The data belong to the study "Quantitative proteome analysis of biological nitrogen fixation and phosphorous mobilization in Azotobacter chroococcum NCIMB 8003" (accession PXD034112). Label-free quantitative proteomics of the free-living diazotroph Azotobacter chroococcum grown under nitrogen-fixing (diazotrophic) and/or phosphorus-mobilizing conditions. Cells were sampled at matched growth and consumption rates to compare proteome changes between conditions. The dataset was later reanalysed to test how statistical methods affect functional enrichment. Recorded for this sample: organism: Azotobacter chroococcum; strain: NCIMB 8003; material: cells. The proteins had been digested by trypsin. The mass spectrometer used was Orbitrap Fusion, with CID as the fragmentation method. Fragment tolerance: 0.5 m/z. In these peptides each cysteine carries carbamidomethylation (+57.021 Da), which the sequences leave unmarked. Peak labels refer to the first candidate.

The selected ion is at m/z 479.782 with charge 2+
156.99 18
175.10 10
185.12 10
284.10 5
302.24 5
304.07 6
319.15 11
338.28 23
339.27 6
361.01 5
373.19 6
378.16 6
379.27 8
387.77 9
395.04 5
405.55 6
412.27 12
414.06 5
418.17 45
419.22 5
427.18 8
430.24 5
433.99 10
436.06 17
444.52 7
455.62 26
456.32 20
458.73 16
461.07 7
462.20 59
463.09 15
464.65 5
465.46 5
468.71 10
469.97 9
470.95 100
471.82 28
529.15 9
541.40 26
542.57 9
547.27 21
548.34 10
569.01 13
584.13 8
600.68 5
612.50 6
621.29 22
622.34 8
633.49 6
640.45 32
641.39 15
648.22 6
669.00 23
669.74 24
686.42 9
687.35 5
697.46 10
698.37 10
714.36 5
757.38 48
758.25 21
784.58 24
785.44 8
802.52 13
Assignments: 175.10 -> y1; 319.15 -> y3; 418.17 -> y4; 547.27 -> y5; 387.77 -> y7^2; 185.12 -> b2; 412.27 -> b4; 541.40 -> b5; 640.45 -> b6; 697.46 -> b7; 784.58 -> b8; 302.24 -> y3-NH3; 757.38 -> y7-NH3; 156.99 -> a2 or y1-H2O; 470.95 -> precursor-H2O^2; 419.22 -> y4 isotope; 542.57 -> b5 isotope; 548.34 -> y5 isotope; 641.39 -> b6 isotope; 758.25 -> y7-NH3 isotope; 785.44 -> b8 isotope
ID: ALAREVGSR [99%]
Modifications: none
Molecular formula: C39H71N15O13
Bond coverage: 6 of 8